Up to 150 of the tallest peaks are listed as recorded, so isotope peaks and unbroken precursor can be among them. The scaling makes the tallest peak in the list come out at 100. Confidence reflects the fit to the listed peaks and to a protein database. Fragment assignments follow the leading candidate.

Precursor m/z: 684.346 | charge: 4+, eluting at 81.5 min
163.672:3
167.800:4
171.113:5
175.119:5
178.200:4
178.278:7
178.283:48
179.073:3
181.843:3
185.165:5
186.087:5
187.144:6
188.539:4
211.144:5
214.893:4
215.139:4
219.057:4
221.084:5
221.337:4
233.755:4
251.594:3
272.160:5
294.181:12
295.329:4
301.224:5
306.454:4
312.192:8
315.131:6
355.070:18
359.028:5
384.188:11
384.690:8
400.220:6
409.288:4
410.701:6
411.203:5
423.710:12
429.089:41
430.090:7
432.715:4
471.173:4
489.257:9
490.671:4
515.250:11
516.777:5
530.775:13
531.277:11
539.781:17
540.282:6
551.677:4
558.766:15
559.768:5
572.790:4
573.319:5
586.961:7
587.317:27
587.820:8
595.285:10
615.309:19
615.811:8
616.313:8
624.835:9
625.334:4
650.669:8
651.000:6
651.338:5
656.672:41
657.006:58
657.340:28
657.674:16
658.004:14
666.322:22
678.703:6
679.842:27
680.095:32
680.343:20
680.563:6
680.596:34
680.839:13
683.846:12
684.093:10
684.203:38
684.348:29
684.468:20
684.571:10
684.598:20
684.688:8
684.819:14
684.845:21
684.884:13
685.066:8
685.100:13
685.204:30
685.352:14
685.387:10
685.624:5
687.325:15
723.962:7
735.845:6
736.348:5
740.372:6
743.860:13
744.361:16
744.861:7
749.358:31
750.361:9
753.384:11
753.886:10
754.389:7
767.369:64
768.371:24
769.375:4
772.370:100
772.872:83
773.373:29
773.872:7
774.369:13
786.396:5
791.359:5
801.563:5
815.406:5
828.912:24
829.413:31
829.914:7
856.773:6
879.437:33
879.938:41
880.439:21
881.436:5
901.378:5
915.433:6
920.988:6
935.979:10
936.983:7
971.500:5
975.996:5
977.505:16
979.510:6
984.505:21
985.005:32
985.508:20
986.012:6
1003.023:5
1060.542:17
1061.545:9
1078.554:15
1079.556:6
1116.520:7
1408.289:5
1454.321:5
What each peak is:
m/z 175.119: y1+
m/z 687.325: y5+
m/z 786.396: y6+
m/z 515.250: y8++
m/z 1116.520: y9+
m/z 558.766: y9++
m/z 615.309: y10++
m/z 743.860: y12++
m/z 772.370: y13++
m/z 828.912: y14++
m/z 879.437: y15++
m/z 935.979: y16++
m/z 984.505: y17++
m/z 656.672: y17+++
m/z 595.285: b5+
m/z 666.322: b6+
m/z 767.369: b7+
m/z 384.188: b7++
m/z 432.715: b8++
m/z 977.505: b9+
m/z 489.257: b9++
m/z 1078.554: b10+
m/z 539.781: b10++
m/z 624.835: b12++
m/z 753.384: b14++
m/z 740.372: y13-CH4SO++
m/z 975.996: y17-NH3++
m/z 749.358: b7-H2O+
m/z 423.710: b8-H2O++
m/z 1060.542: b10-H2O+
m/z 530.775: b10-H2O++
m/z 587.317: b11-H2O++
m/z 680.095: prec-NH3++++
m/z 684.348: prec++++
m/z 171.113: internal LG
m/z 186.087: internal GQ
m/z 187.144: internal LT-CO
m/z 211.144: internal PL
m/z 215.139: internal LT
m/z 272.160: internal TLG
m/z 294.181: internal TPL-H2O
m/z 312.192: internal TPL
m/z 315.131: internal QDA
m/z 400.220: internal TLGQ
m/z 384.690: b7++ 13C
m/z 531.277: b10-H2O++ 13C
m/z 540.282: b10++ 13C
m/z 587.820: b11-H2O++ 13C
m/z 615.811: y10++ 13C
m/z 616.313: y10++ 13C2
m/z 625.334: b12++ 13C
m/z 657.006: y17+++ 13C
m/z 657.340: y17+++ 13C2
m/z 657.674: y17+++ 13C3
m/z 680.343: prec-NH3++++ 13C
m/z 680.596: prec-NH3++++ 13C2
m/z 684.598: prec++++ 13C
m/z 684.845: prec++++ 13C2
m/z 685.100: prec++++ 13C3
m/z 744.361: y12++ 13C
m/z 744.861: y12++ 13C2
m/z 750.361: b7-H2O+ 13C
m/z 753.886: b14++ 13C
m/z 754.389: b14++ 13C2
m/z 768.371: b7+ 13C
m/z 769.375: b7+ 13C2
m/z 772.872: y13++ 13C
m/z 773.373: y13++ 13C2
m/z 773.872: y13++ 13C3
m/z 829.413: y14++ 13C
m/z 829.914: y14++ 13C2
m/z 879.938: y15++ 13C
m/z 880.439: y15++ 13C2
m/z 985.005: y17++ 13C
m/z 985.508: y17++ 13C2
m/z 986.012: y17++ 13C3
m/z 1061.545: b10-H2O+ 13C
m/z 1079.556: b10+ 13C
Best hit: THLQDATPLTLGQEISGWVHM[+15.9949]LDR (95%)
Modifications: oxidation on M21
Calculated mass: 2733.3544 Da
Backbone bonds with an ion: 14 of 23
Organism: Bacillus subtilis

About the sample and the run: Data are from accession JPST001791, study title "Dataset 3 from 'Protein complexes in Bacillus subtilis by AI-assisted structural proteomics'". Sample origin: Bacillus subtilis subsp. subtilis str. 168. Experimental condition: strain: 168; material: cells, soluble proteome; treatment: in-cell crosslinking with DSSO; extract: crosslinked peptides enriched by cation exchange and size exclusion chromatography. The enzyme used for digestion was trypsin. Source instrument: Orbitrap Fusion Lumos.